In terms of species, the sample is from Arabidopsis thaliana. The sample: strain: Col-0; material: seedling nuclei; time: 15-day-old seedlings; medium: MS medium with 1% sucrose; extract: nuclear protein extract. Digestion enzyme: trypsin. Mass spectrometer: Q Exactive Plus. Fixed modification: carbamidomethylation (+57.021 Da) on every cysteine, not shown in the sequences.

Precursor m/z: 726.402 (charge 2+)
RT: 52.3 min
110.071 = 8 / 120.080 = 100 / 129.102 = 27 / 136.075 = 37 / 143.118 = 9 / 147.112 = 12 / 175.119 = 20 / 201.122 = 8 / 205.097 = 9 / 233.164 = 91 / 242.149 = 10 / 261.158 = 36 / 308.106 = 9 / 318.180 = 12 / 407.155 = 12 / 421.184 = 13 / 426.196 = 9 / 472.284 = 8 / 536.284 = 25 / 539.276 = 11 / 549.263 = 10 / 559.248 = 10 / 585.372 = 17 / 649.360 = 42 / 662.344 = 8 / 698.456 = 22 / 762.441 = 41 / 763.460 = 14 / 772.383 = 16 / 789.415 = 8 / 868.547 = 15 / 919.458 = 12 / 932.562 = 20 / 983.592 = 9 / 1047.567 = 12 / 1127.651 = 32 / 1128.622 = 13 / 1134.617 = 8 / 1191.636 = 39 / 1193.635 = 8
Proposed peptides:
1) IFGSDGLIITM(ox)LR, near certain
Matched intensity: 65%; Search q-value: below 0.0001; Precursor neutral mass: 1450.789 Da; Order not fixed by the main ion series: I1-F2, G6-L7, T10-L12
Peak identities: Imm-F (120.080), a2 (233.164), y5 (649.360), y6 (762.441), y11 (1191.636), b2 (261.158), y4 (536.284), y6-CH4SO (698.456), y8 (932.562), y1 (175.119), y5-CH4SO (585.372), b3 (318.180), int FGSD (407.155), y9 (1047.567), b6-H2O (559.248), int FG (205.097), y9-CH4SO (983.592), y10 (1134.617), y4-CH4SO (472.284)